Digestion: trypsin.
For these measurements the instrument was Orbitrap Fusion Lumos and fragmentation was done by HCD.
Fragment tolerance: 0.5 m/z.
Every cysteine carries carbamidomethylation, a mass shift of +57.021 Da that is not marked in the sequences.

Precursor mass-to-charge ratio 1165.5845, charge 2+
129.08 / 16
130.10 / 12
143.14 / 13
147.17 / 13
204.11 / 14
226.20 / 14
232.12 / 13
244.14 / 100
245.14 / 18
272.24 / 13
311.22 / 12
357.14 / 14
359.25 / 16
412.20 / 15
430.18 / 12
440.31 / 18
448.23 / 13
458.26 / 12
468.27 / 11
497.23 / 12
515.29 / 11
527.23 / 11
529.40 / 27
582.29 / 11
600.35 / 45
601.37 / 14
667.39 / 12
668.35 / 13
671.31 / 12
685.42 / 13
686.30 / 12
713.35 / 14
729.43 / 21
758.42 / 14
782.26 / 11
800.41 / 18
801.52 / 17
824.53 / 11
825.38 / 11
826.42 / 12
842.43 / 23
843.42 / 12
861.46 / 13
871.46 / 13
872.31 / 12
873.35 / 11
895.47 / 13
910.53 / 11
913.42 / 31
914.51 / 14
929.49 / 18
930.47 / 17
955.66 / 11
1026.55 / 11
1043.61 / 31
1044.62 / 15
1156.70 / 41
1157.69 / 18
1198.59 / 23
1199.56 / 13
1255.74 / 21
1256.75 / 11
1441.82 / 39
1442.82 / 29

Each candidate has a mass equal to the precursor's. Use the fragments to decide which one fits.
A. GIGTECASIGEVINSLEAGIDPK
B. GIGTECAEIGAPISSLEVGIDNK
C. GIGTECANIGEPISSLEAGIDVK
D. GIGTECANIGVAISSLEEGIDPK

A; GIGTECASIGEVINSLEAGIDPK. Per candidate, the matched b and y ions number 13 for A, 3 for B, 3 for C and 6 for D.

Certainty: very high
Assignments:
y1-H2O 129.08
a2 143.14
y1 147.17
y2-H2O 226.20
y2 244.14
b4-H2O 311.22
y3 359.25
a5 430.18
b5-H2O 440.31
b5 458.26
y5 529.40
y6 600.35
y6 iso1 601.37
b7-H2O 671.31
y7 729.43
b8-H2O 758.42
y8-H2O 824.53
y8 842.43
y8 iso1 843.42
a9 861.46
b9-H2O 871.46
y9 929.49
y10-NH3 1026.55
y10 1043.61
y10 iso1 1044.62
y12 1255.74
y12 iso1 1256.75
y14 1441.82
y14 iso1 1442.82